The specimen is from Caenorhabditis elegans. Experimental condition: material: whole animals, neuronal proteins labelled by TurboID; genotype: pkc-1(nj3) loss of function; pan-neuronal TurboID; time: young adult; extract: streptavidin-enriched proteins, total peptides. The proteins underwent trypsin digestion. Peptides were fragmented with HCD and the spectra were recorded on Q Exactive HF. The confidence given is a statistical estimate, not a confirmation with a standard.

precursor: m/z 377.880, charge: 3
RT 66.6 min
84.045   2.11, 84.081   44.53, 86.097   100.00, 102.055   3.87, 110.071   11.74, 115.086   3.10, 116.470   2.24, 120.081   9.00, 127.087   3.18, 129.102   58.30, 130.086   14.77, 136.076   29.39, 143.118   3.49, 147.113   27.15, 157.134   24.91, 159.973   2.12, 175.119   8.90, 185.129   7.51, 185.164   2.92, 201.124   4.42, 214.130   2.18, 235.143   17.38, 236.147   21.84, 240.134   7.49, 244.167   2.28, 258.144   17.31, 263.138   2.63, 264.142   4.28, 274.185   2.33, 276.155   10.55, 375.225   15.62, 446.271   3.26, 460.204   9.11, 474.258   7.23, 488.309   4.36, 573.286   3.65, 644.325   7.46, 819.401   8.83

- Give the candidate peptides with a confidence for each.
  ALKESDLVEK
Confidence: 0.99

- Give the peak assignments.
  86.097 immonium L/I, 129.102 y1-H2O, 84.081 immonium K-NH3, 147.113 y1, 157.134 a2, 236.147 y4-NH3++, 258.144 y2-H2O, 375.225 y3, 130.086 y1-NH3, 276.155 y2, 460.204 KESD internal, 185.129 b2, 644.325 b6, 474.258 y8++, 488.309 y4, 102.055 immonium E, 84.045 immonium E-H2O

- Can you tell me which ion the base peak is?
  At m/z 86.097 the ion is immonium L/I, which denotes the immonium ion of leucine or isoleucine.

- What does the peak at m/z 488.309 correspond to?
  The peak at m/z 488.309 is y4: the last 4 residues (LVEK), charge 1+.

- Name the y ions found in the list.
  y1, y2, y3, y4 and y8.